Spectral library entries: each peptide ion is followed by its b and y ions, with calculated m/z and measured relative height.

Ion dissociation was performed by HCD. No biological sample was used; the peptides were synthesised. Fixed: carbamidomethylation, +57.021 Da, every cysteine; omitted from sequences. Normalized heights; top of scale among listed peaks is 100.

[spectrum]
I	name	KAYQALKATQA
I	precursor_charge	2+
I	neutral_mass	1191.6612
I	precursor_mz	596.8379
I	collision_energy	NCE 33
#mass	Height	assignment
200.139	33	b2
218.114	28	y2
319.161	20	y3
437.761	20	b8^2
488.285	12	b9^2
491.261	10	b4
518.293	33	y5
552.314	10	b10^2
562.298	30	b5
631.377	25	y6
675.382	100	b6
702.414	28	y7
803.477	18	b7
830.473	12	y8
874.515	33	b8
993.536	25	y9
1064.573	18	y10

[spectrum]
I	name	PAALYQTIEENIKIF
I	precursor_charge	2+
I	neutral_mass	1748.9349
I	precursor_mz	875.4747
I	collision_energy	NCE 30
#mass	Height	assignment
166.086	4	y1
169.097	42	b2
240.134	100	b3
279.170	12	y2
353.218	51	b4
407.265	36	y3
516.282	26	b5
520.349	4	y4
634.392	6	y5
644.340	23	b6
736.393	2	b13^2
745.388	14	b7
763.435	5	y6
792.935	19	b14^2
858.472	9	b8
892.477	10	y7
987.515	9	b9
1005.562	7	y8
1106.609	15	y9
1116.557	10	b10
1230.600	20	b11
1234.668	12	y10
1343.684	18	b12
1397.731	21	y11
1471.779	2	b13
1510.815	5	y12
1581.852	5	y13
1652.889	1	y14

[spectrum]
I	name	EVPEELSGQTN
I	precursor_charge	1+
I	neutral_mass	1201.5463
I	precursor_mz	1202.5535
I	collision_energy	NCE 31
#mass	Height	assignment
133.061	22	y1
229.118	12	b2
234.108	45	y2
419.188	11	y4
455.214	15	b4
506.221	30	y5
584.256	30	b5
619.305	19	y6
697.340	33	b6
748.347	10	y7
784.372	10	b7
969.452	15	b9
974.443	100	y9

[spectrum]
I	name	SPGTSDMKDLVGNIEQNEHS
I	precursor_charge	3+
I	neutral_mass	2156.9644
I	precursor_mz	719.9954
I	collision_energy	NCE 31
#mass	Height	assignment
106.050	3	y1
185.092	41	b2
242.114	20	b3
243.109	42	y2
343.161	20	b4
372.151	19	y3
428.693	6	y7^2
430.193	5	b5
460.195	16	b9^2
486.194	25	y4
514.226	3	y9^2
516.737	19	b10^2
545.220	10	b6
566.271	5	b11^2
594.782	9	b12^2
614.253	31	y5
651.803	11	b13^2
676.261	10	b7
708.345	8	b14^2
741.863	6	y13^2
743.295	100	y6
772.867	4	b15^2
804.356	7	b8
807.383	10	y14^2
856.380	37	y7
864.896	5	y15^2
908.413	14	y16^2
919.383	18	b9
958.936	10	y17^2
970.422	25	y8
987.447	32	y18^2
1027.444	95	y9
1032.467	26	b10
1126.512	20	y10
1131.535	14	b11
1188.557	6	b12
1239.596	4	y11
1302.599	7	b13
1354.623	7	y12

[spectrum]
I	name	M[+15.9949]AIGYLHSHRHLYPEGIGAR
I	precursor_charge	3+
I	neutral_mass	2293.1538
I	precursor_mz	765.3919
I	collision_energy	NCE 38
#mass	Height	assignment
175.119	64	y1
219.080	67	b2
303.178	7	y3
332.164	45	b3
350.193	6	y7^2
473.283	67	y5
602.326	3	y6
634.847	14	y11^2
699.378	100	y7
703.376	22	y12^2
746.892	31	y13^2
815.422	57	y14^2
862.442	57	y8
871.964	29	y15^2
953.495	14	y16^2
975.526	21	y9
982.006	72	y17^2
1038.548	26	y18^2
1112.585	40	y10

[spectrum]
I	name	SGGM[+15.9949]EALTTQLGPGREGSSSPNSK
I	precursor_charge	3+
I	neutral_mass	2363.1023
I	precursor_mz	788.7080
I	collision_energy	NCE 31
#mass	Height	assignment
145.061	8	b2
147.113	10	y1
202.082	55	b3
234.145	21	y2
348.188	5	y3
349.118	36	b4
445.241	48	y4
478.160	13	b5
532.273	9	y5
549.197	19	b6
601.792	21	y12^2
619.305	7	y6
630.302	55	y13^2
662.281	7	b7
686.844	27	y14^2
706.337	3	y7
750.874	21	y15^2
763.358	8	y8
801.383	44	b16^2
851.921	100	y17^2
892.401	5	y9
908.463	79	y18^2
943.982	52	y19^2
1008.503	32	y20^2
1048.502	1	y10
1105.523	3	y11
1202.576	15	y12
1259.597	32	y13
1372.682	16	y14
1500.740	3	y15
1601.759	2	b16

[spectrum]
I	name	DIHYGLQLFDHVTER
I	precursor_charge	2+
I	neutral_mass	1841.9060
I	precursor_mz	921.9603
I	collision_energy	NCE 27
#mass	Height	assignment
366.177	62	b3
405.209	12	y3
529.241	25	b4
586.262	12	b5
641.337	50	y5
699.346	25	b6
739.375	25	y12^2
756.363	12	y6
807.905	100	y13^2
827.405	12	b7
864.447	50	y14^2
903.432	50	y7
1016.516	38	y8
1144.575	38	y9
1202.584	25	b10
1257.659	12	y10
1314.680	50	y11
1477.743	25	y12

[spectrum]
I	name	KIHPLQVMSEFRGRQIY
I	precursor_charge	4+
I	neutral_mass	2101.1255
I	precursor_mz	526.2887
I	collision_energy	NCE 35
#mass	Height	assignment
182.081	33	y1
238.653	3	b4^2
242.186	4	b2
295.165	3	y2
295.195	8	b5^2
359.224	15	b6^2
379.245	34	b3
408.758	3	b7^2
470.262	33	y7^2
476.298	5	b4
534.783	5	y8^2
575.303	9	y14^3
578.299	53	y9^2
589.382	12	b5
620.989	3	y15^3
636.346	5	y5
643.819	100	y10^2
658.684	1	y16^3
693.353	100	y11^2
717.441	7	b6
757.383	95	y12^2
813.925	14	y13^2
816.509	2	b7
862.451	16	y14^2

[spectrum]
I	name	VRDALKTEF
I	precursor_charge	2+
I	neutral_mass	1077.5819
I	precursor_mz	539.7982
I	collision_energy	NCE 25
#mass	Height	assignment
166.086	16	y1
256.177	5	b2
295.129	9	y2
371.204	7	b3
392.737	16	b7^2
396.177	18	y3
442.241	4	b4
457.259	100	b8^2
524.271	10	y4
555.325	27	b5
683.420	75	b6
708.393	5	y6
784.468	24	b7
823.420	7	y7

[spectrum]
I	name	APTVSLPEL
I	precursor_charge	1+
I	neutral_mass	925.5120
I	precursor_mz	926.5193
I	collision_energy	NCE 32
#mass	Height	assignment
132.102	17	y1
169.097	25	b2
261.145	4	y2
270.145	47	b3
358.197	100	y3
369.213	30	b4
456.245	44	b5
471.281	22	y4
569.329	30	b6

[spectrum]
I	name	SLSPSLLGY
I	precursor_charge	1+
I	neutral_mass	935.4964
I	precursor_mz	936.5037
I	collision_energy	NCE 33
#mass	Height	assignment
182.081	9	y1
201.123	30	b2
239.103	13	y2
288.155	34	b3
352.187	10	y3
385.208	53	b4
472.240	22	b5
585.324	37	b6
649.356	100	y6
698.408	19	b7
736.388	16	y7